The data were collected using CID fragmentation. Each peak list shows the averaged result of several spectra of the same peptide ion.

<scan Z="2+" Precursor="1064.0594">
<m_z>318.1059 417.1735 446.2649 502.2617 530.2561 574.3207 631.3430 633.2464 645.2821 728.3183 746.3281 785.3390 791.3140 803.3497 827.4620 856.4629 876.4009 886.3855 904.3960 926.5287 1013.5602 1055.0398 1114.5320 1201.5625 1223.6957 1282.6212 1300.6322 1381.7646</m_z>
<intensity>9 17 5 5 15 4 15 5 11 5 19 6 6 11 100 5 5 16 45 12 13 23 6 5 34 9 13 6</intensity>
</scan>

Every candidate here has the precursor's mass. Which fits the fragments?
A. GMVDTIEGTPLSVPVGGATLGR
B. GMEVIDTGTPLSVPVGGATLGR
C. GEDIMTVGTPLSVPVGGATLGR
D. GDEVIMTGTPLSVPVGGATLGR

The answer is B, GMEVIDTGTPLSVPVGGATLGR. For the b and y ions, the match counts are 14 for A, 18 for B, 14 for C and 15 for D.

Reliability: 0.99
Interpreted peaks: y9 at 827.4620; b9 at 904.3960; y13 at 1223.6957; precursor-H2O²⁺ at 1055.0398; b7 at 746.3281; b4 at 417.1735; b9-H2O at 886.3855; b5 at 530.2561; y7 at 631.3430; y11 at 1013.5602; b13 at 1300.6322; y10 at 926.5287; b6 at 645.2821; b8 at 803.3497; b13-H2O at 1282.6212; b3 at 318.1059; b11 at 1114.5320; y15 at 1381.7646; b8-H2O at 785.3390; a9 at 876.4009; b7-H2O at 728.3183; a5 at 502.2617; y4 at 446.2649; b12 at 1201.5625; y6 at 574.3207